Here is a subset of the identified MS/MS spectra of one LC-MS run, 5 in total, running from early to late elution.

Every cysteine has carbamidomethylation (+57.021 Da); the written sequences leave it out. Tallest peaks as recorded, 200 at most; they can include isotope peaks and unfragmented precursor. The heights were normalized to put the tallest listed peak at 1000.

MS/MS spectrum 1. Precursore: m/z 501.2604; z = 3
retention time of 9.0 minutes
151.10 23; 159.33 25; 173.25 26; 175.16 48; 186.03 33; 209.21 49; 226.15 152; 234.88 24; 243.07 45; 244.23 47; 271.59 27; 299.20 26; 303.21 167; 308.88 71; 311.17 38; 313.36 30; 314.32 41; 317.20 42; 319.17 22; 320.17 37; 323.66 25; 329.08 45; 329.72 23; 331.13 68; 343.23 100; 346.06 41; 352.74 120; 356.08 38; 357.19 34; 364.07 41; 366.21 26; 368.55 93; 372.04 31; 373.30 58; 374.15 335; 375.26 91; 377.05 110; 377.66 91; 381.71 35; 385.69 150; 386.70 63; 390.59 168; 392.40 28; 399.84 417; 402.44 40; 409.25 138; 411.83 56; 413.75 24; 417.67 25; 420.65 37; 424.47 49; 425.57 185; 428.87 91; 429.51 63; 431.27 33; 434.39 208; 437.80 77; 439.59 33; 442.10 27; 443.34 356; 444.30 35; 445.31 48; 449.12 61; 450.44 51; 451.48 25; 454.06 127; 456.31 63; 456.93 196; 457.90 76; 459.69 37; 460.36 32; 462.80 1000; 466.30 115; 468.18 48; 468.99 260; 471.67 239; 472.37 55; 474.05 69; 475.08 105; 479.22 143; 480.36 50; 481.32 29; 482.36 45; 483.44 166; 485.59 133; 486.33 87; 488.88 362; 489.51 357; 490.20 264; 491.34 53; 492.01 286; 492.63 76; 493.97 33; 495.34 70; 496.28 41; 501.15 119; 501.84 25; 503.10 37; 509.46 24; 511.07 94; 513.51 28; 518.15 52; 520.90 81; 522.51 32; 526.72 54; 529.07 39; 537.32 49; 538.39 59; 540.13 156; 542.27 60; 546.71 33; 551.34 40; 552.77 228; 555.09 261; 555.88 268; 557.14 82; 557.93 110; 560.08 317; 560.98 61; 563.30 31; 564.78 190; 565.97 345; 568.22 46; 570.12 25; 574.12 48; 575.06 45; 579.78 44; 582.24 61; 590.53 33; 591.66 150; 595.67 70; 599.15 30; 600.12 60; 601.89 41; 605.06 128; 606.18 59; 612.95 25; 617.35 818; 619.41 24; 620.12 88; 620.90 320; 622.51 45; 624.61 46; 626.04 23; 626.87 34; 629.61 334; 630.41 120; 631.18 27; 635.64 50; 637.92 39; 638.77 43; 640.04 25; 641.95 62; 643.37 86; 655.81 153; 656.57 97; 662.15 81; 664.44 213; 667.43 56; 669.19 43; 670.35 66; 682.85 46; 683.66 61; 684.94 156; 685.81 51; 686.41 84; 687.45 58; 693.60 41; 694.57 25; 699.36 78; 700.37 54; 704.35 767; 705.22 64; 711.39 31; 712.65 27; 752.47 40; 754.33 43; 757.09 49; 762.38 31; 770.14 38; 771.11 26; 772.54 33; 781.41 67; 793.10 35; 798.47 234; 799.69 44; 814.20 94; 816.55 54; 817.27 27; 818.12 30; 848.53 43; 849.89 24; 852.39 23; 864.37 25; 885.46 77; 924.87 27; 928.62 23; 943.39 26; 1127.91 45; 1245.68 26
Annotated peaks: 303.21 [y2], 374.15 [y3], 560.08 [y5], 617.35 [y6], 704.35 [y7], 352.74 [y7 2+], 817.27 [y8], 409.25 [y8 2+], 565.97 [y11 2+], 629.61 [y12 2+], 343.23 [b6 2+], 798.47 [b7], 399.84 [b7 2+], 885.46 [b8], 443.34 [b8 2+], 471.67 [b9 2+], 564.78 [b11 2+], 377.05 [b11 3+], 664.44 [b13 2+], 620.90 [y12-H2O 2+], 434.39 [b8-H2O 2+], 555.88 [b11-H2O 2+], 226.15 [b2-H2O or b4-H2O 2+], 462.80 [b9-H2O 2+ or y13 3+], 375.26 [y3 iso1], 560.98 [y5 iso1], 705.22 [y7 iso1]
Ranking: {"DKKPSELSGGEAQR": "firm, 99%"}
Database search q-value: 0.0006

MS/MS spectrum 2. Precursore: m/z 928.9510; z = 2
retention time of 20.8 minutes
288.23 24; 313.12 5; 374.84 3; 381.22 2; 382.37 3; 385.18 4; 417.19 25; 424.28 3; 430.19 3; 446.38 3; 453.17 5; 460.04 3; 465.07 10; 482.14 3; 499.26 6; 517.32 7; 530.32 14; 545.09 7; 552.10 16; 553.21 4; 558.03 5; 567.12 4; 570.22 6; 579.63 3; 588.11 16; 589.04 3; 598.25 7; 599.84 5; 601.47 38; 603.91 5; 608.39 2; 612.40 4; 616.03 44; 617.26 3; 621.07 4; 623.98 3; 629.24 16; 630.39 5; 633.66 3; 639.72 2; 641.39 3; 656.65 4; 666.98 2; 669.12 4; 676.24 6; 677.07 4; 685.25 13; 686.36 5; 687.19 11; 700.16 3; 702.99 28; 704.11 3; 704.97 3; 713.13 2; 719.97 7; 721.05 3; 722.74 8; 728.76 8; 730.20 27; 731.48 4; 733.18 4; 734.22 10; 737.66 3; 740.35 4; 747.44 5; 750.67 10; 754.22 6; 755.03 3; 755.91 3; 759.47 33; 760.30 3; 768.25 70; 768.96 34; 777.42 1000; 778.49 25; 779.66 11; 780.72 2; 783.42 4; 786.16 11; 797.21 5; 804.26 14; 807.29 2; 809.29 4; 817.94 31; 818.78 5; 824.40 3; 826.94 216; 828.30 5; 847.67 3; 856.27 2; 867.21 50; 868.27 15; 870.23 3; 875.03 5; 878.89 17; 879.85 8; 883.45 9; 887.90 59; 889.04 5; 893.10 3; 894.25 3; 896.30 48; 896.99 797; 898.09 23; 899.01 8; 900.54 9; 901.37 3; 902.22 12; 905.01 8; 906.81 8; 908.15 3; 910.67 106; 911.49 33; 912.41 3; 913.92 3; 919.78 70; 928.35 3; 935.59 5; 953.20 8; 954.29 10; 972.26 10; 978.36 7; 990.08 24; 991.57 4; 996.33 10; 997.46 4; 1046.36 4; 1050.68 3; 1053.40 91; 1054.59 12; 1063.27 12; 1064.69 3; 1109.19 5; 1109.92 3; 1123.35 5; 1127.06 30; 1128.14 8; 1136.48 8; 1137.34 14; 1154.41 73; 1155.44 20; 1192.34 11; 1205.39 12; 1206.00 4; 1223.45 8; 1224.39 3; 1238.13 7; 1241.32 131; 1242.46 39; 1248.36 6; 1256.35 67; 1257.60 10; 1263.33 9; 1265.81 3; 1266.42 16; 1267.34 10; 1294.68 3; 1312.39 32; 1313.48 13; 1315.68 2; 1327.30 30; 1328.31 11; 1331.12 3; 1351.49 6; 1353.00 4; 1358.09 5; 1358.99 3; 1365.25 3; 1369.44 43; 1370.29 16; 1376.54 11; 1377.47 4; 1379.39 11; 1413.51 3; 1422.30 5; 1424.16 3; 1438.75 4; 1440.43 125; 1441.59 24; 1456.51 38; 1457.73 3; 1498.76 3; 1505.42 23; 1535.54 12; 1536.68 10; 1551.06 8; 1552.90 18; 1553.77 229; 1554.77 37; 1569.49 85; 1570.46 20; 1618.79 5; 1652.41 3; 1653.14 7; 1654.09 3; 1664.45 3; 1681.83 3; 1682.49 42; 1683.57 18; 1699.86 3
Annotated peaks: 288.23 [y2], 417.19 [y3], 730.20 [y6], 867.21 [y7], 1053.40 [y9], 1154.41 [y10], 1241.32 [y11], 1312.39 [y12], 1369.44 [y13], 1456.51 [y14], 1553.77 [y15], 777.42 [y15 2+], 826.94 [y16 2+], 616.03 [b7], 702.99 [b8], 990.08 [b11], 1256.35 [b13], 1327.30 [b14], 1440.43 [b15], 1569.49 [b16], 1682.49 [b17], 768.25 [y15-H2O 2+], 919.78 [prec-H2O 2+], 704.11 [b8 iso1], 868.27 [y7 iso1], 1054.59 [y9 iso1], 1155.44 [y10 iso1], 1242.46 [y11 iso1], 1313.48 [y12 iso1], 1328.31 [b14 iso1], 1370.29 [y13 iso1], 1441.59 [b15 iso1], 1554.77 [y15 iso1], 1570.46 [b16 iso1], 1683.57 [b17 iso1]
Ranking: {"GM(ox)VPSGASTGEHEAIELR": "firm, 99%"}
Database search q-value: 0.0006

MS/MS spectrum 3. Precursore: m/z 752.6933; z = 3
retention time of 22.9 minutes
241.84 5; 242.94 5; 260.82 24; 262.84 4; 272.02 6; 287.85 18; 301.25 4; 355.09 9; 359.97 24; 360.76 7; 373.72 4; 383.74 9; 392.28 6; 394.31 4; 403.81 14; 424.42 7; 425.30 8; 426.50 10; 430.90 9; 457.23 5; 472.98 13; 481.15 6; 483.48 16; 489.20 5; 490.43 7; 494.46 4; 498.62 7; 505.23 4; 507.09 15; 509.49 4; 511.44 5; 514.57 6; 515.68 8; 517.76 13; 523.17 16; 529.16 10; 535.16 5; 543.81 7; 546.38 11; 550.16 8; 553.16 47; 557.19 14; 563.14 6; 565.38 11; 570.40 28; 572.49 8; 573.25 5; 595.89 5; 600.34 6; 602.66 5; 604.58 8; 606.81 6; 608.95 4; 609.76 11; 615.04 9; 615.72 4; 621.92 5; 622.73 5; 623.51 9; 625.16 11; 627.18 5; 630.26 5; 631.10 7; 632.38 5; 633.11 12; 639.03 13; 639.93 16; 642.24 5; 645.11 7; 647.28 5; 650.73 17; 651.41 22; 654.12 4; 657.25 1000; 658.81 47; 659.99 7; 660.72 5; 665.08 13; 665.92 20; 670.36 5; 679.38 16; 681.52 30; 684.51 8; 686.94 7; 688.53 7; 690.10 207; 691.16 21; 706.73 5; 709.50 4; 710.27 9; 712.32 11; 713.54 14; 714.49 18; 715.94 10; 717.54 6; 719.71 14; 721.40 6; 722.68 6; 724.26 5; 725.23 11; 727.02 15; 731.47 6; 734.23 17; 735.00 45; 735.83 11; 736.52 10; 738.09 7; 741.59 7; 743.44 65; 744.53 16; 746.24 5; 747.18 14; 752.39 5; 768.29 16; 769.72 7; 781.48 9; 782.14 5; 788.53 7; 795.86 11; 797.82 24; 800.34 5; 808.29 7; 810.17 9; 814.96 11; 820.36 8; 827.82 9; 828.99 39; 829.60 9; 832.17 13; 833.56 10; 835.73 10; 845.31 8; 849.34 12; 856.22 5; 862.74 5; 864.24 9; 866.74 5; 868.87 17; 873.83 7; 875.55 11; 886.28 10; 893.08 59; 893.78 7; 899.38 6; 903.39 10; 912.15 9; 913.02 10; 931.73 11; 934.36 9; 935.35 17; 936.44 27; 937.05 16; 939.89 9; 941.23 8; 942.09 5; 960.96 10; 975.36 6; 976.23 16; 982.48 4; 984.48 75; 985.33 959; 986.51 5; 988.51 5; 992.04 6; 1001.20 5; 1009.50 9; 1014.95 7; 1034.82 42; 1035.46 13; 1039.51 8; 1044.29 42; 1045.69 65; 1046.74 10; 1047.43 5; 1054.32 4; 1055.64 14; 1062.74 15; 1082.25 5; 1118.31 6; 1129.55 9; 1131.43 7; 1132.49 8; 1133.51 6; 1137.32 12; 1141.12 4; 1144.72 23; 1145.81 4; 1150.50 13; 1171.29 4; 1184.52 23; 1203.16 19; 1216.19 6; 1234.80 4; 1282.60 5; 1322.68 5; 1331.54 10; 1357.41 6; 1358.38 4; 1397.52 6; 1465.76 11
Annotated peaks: 735.00 [y13 2+], 828.99 [y15 2+], 553.16 [y15 3+], 893.08 [y17 2+], 936.44 [y18 2+], 985.33 [y19 2+], 657.25 [y19 3+], 1034.82 [y20 2+], 690.10 [y20 3+], 665.92 [b20 3+]
Ranking: {"GMVPSGASTGEHEAIELRDGDK": "firm, 99%"}
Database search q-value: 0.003

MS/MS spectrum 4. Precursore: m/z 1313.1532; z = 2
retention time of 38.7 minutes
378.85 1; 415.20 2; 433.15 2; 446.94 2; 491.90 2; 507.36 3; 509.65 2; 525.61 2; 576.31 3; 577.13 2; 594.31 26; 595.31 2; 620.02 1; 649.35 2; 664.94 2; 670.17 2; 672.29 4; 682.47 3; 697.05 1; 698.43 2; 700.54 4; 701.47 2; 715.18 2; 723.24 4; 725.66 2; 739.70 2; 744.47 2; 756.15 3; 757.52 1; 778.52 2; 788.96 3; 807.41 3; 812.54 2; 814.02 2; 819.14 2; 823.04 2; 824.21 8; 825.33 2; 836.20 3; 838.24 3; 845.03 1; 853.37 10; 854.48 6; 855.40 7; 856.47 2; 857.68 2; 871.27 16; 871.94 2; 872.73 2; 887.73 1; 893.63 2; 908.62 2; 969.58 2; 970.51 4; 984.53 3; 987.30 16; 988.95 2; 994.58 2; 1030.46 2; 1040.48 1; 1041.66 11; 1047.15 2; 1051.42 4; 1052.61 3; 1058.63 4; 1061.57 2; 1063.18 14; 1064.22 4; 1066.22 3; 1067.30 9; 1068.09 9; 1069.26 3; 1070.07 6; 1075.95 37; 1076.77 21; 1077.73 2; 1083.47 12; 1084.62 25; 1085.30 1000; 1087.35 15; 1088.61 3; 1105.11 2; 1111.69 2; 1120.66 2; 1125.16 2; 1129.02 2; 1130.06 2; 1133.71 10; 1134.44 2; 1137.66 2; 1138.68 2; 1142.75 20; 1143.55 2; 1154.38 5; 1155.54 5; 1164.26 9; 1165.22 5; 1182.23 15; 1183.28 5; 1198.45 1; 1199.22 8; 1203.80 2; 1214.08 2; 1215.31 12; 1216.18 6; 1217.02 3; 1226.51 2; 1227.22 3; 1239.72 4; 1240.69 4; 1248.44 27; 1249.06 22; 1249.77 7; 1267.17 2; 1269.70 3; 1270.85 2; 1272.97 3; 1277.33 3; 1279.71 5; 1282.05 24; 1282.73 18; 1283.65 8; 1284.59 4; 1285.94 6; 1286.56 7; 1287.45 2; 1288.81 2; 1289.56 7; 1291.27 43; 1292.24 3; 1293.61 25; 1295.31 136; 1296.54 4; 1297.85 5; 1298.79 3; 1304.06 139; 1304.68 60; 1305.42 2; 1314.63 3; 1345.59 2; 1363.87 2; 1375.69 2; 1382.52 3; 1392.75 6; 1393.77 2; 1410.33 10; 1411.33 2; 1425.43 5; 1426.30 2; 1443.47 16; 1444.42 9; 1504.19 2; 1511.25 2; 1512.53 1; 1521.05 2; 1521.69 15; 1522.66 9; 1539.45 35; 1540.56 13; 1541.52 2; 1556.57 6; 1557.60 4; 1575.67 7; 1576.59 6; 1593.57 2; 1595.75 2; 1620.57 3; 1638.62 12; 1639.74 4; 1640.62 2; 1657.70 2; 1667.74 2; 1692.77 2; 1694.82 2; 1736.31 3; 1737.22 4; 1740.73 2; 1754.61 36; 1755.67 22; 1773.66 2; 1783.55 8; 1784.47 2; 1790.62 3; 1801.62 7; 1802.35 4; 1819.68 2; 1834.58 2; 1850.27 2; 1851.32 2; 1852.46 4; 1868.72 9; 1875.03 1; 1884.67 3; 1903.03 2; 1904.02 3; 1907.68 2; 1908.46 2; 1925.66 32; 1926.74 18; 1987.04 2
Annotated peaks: 594.31 [y6], 1754.61 [y16], 1925.66 [y18], 1085.30 [y20 2+], 1248.44 [y23 2+], 1075.95 [y20-H2O 2+], 1293.61 [b12-H2O], 1304.06 [prec-H2O 2+], 595.31 [y6 iso1], 1755.67 [y16 iso1], 1926.74 [y18 iso1]
Ranking: {"EVLDSRGNPTIEVEVYTESGAFGR": "good, 90%"}
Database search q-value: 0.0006

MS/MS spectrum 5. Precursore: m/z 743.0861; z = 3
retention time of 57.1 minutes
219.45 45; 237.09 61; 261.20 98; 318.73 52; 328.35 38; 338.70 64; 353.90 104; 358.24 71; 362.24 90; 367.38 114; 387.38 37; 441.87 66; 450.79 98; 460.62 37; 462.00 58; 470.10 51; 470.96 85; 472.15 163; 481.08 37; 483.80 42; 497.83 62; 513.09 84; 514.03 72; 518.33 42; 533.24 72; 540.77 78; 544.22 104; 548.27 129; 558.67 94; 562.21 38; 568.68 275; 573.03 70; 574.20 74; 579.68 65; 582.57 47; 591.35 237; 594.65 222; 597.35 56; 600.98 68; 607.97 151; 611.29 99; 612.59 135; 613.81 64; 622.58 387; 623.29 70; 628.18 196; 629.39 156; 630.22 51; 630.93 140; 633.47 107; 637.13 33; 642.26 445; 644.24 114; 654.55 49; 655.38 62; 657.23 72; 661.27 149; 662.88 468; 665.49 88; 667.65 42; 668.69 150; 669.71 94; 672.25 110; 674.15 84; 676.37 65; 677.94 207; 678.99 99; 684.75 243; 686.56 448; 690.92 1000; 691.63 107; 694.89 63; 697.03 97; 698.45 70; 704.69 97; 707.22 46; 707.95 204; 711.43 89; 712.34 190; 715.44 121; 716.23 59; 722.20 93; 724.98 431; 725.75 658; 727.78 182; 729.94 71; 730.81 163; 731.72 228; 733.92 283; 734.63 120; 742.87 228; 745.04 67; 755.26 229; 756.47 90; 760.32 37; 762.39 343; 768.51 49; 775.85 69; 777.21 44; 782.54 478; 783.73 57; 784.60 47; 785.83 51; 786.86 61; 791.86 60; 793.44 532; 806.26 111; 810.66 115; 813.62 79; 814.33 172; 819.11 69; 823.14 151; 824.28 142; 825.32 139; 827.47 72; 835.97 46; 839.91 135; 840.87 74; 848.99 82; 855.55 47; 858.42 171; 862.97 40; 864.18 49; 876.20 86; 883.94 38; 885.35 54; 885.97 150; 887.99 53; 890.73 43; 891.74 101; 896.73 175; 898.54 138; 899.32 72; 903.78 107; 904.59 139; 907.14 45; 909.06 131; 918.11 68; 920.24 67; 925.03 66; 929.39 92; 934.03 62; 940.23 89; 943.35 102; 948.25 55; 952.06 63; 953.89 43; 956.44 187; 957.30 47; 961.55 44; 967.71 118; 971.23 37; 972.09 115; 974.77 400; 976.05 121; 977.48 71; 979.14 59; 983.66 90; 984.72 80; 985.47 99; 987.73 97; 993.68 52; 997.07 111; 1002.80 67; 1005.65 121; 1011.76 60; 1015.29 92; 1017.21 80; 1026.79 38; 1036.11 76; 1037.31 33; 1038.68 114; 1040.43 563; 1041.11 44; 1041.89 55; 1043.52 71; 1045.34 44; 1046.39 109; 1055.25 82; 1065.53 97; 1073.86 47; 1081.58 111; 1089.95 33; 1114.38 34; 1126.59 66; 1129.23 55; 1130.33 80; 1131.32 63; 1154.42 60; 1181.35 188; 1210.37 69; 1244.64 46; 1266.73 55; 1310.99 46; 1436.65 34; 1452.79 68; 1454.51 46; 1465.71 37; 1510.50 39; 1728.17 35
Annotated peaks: 261.20 [y3], 548.27 [y6], 662.88 [y7], 762.39 [y8], 594.65 [y12 2+], 793.44 [y16 2+], 987.73 [y19 2+], 1036.11 [y20 2+], 642.26 [b6], 755.26 [b7], 1040.43 [b10], 1266.73 [b12], 1465.71 [b14], 782.54 [b15 2+], 943.35 [y10-H2O], 974.77 [b19-H2O 2+]
Ranking: {"GVPFIQIPTSLLAQVDSSIGGK": "good, 90%"}
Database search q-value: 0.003

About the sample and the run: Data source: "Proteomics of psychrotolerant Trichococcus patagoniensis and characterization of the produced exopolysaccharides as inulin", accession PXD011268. Sample from Trichococcus patagoniensis. Cells lysed by French press; 40 µg protein run briefly on SDS gel, Coomassie stained, reduced and carbamidomethylated, cut into 4 slices, in-gel trypsin digestion; nanoLC–LTQ-Orbitrap XL MS/MS. Cleavage enzyme: trypsin. Precursor fragmentation: CID. The fragment scans are low resolution (about ±0.5 m/z).